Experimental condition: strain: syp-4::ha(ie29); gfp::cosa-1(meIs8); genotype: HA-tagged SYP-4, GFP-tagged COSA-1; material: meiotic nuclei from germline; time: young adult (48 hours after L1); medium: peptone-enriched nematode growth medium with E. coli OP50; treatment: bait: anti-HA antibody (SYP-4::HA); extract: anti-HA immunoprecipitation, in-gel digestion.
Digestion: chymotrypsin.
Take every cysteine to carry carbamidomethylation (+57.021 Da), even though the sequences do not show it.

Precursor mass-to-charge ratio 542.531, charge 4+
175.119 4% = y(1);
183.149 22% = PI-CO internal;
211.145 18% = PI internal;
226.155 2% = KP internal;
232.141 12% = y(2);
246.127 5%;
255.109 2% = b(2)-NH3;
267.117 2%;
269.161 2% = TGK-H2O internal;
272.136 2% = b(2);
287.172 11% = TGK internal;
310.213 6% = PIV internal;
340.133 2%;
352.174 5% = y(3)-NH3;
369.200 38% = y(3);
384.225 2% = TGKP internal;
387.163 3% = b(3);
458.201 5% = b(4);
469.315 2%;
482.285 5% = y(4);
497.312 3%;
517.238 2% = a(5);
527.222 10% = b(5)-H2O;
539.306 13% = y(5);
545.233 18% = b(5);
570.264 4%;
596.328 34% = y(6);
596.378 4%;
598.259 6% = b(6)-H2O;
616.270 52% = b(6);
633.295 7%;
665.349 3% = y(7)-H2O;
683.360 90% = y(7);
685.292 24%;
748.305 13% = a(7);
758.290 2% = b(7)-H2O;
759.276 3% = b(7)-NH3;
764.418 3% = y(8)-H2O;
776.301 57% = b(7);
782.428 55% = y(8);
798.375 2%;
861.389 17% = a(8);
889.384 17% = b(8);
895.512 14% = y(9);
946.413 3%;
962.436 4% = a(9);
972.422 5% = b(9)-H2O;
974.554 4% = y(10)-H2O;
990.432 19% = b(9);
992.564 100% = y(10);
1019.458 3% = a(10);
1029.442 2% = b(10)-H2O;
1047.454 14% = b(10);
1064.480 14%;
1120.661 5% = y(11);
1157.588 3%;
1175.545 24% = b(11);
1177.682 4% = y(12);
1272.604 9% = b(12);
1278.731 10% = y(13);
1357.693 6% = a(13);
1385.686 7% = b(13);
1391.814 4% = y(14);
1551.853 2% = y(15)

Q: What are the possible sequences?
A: DRDASACITGKPIVSGGIHGR [95%]

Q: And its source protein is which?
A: Glutamate dehydrogenase (gdh-1, Q23621), residues 226 to 246.